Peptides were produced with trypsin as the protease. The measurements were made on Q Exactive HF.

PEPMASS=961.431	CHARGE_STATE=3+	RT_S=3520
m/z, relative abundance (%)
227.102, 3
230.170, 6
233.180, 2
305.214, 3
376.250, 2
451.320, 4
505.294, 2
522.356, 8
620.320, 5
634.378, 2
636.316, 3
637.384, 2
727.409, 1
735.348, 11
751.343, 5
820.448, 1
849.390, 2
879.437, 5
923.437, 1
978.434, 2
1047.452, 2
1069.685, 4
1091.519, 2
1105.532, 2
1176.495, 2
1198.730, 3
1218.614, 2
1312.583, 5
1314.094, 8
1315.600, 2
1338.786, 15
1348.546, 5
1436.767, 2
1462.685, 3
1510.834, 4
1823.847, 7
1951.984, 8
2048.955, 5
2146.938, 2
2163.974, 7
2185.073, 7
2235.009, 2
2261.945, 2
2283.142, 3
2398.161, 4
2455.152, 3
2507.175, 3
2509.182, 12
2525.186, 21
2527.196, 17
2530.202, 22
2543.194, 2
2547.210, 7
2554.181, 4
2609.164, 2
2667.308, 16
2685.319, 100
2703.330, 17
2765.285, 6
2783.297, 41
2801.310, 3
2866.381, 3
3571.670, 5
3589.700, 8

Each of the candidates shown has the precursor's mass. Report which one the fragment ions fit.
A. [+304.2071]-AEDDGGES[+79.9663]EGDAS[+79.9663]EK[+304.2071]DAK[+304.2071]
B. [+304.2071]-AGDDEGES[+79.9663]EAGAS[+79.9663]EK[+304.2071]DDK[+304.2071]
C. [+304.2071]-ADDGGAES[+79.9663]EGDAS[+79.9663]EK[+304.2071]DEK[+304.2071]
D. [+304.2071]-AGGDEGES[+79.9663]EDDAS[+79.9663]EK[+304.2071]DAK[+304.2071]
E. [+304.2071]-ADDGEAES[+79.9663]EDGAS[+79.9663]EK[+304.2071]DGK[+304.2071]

Candidate A. The number of matched b and y ions is 12 for A, 4 for B, 2 for C, 7 for D and 2 for E.

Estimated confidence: very high, 99%
Identified fragments:
1338.786	y7-H3PO4
735.348	b4
522.356	y2
1348.546	b11-H3PO4
620.320	b3
1510.834	y9-H3PO4
451.320	y1
1069.685	y4
1198.730	y5
305.214	cleaved tag
1176.495	b9-H3PO4
637.384	y3
978.434	b7
1436.767	y7
634.378	y6-H3PO4++
376.250	b1
505.294	b2
849.390	b6
1047.452	b8-H3PO4
820.448	y10-H3PO4++
727.409	y8-H3PO4++